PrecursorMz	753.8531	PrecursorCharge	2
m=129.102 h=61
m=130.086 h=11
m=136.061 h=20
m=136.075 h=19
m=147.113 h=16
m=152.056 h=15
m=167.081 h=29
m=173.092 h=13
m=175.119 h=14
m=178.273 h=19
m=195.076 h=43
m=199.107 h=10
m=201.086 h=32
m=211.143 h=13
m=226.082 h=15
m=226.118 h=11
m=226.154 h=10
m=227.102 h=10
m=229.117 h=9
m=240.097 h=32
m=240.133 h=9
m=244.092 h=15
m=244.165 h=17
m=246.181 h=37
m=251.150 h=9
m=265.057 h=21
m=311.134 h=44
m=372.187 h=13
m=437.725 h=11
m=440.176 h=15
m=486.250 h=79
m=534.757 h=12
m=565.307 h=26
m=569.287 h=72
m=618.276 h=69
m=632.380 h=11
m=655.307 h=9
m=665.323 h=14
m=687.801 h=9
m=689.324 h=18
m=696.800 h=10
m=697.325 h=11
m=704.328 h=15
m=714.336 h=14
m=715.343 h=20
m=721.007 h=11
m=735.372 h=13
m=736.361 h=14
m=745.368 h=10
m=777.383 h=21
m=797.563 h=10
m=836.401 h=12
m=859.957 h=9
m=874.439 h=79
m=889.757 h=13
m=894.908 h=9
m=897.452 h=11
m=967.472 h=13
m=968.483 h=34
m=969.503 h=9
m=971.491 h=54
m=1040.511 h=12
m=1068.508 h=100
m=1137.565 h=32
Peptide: SAIPS(+79.97)PPPDFGVSR
Match probability: 99%
Alternative assignments: none
Elemental formula: C64H100N17O23P; Mass error: +0.1 ppm; Backbone bonds with an ion: 6 of 13
Marked peaks: 486.250 = y9^2, 874.439 = y8, 569.287 = y11-H3PO4^2, 618.276 = y11^2, 971.491 = y9, 1137.565 = y11-H3PO4, 565.307 = y5, 777.383 = y7, 244.165 = a3, 175.119 = y1, 1040.511 = y10-H3PO4, 437.725 = y8^2

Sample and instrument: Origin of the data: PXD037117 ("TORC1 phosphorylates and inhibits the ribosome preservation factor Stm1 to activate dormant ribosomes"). The study covers Saccharomyces cerevisiae and Homo sapiens. Experimental condition: extract: phosphopeptides (Fe(III)-IMAC enrichment). The measurements were made on Orbitrap Fusion Lumos.